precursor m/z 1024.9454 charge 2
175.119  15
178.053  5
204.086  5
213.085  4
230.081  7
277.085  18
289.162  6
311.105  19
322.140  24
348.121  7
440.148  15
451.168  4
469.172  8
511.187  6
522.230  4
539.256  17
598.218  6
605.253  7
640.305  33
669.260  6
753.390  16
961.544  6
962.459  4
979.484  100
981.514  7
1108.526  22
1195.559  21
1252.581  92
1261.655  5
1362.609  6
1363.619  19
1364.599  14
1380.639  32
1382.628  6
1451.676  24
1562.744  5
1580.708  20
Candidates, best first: {"SAYM[+15.9949]EAQGSEPEITSYNR": "almost certain"}
Modified residues: oxidation on M4; Theoretical neutral mass: 2047.8793 Da; Precursor error: -1.5 ppm; Explained intensity: 89%; Bond coverage: 13 of 17; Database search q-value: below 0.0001; Species: Dreissena polymorpha; Order not fixed by the main ion series: S1-Y3, P11-E12, S15-Y16
Matched peaks:
175.119,y(1)
289.162,y(2)
539.256,y(4)
640.305,y(5)
753.390,y(6)
979.484,y(8)
1108.526,y(9)
1195.559,y(10)
1252.581,y(11)
1380.639,y(12)
1451.676,y(13)
1580.708,y(14)
322.140,b(3)
469.172,b(4)
598.218,b(5)
669.260,b(6)
522.230,y(4)-NH3
962.459,y(8)-NH3
1363.619,y(12)-NH3
451.168,b(4)-H2O
605.253,b(6)-CH4SO
277.085,internal M[+15.9949]E
311.105,internal YM[+15.9949]
348.121,internal M[+15.9949]EA
440.148,internal YM[+15.9949]E
511.187,internal AYM[+15.9949]E

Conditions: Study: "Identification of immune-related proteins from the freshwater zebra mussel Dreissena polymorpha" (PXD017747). Species sampled: Dreissena polymorpha. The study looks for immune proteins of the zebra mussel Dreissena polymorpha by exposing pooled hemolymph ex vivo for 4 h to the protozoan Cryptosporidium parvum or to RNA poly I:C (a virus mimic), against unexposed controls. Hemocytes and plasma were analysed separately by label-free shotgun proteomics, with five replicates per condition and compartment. Protein digestion was performed with trypsin. The measurements were made on Q Exactive HF.